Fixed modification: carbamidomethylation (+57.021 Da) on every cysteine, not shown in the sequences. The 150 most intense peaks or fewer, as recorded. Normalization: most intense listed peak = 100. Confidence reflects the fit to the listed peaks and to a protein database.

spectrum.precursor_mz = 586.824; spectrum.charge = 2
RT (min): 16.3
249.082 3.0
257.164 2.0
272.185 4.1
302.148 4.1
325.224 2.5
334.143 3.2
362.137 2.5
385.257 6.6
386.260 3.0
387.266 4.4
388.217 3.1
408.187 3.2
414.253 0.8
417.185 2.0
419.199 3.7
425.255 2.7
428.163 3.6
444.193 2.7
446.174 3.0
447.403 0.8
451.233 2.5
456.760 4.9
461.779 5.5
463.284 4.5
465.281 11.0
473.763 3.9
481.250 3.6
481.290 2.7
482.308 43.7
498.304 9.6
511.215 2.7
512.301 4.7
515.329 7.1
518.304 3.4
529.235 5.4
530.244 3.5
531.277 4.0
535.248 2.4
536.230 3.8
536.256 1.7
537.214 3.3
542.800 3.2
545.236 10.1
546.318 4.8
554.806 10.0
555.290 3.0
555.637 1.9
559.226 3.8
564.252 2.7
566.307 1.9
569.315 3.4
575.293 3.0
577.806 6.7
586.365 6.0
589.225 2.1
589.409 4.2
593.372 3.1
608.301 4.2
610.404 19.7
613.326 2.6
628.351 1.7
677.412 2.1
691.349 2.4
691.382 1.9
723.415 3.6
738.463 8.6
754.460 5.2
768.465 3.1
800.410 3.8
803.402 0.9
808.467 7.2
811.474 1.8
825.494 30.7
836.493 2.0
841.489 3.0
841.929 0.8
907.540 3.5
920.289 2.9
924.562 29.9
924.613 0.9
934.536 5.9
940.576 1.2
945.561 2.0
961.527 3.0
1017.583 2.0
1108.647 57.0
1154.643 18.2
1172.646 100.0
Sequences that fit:
- TM[+15.9949]VSQKPPIR (0.99)
Calculated mass: 1171.6383 Da
Intensity explained: 49%
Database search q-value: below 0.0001
Order taken from the database: T1-M2, P8-R10
Matched peaks: 334.14 M[+15.9949]VS internal, 385.26 y3, 386.26 y3+i, 417.19 b4-H2O, 465.28 y4-NH3, 482.31 y4, 545.24 b5-H2O, 593.37 y5-NH3, 610.40 y5, 691.35 b6, 738.46 y6, 808.47 y7-NH3, 825.49 y7, 907.54 y8-NH3, 924.56 y8, 934.54 b9-CH4SO, 1172.65 p

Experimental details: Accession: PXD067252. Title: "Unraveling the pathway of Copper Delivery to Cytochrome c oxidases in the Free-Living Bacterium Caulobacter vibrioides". The sample derives from Caulobacter vibrioides NA1000. Conditions of this sample: strain: NA1000; material: whole cells. Cleavage enzyme: trypsin. Tandem mass spectra were obtained on timsTOF Pro.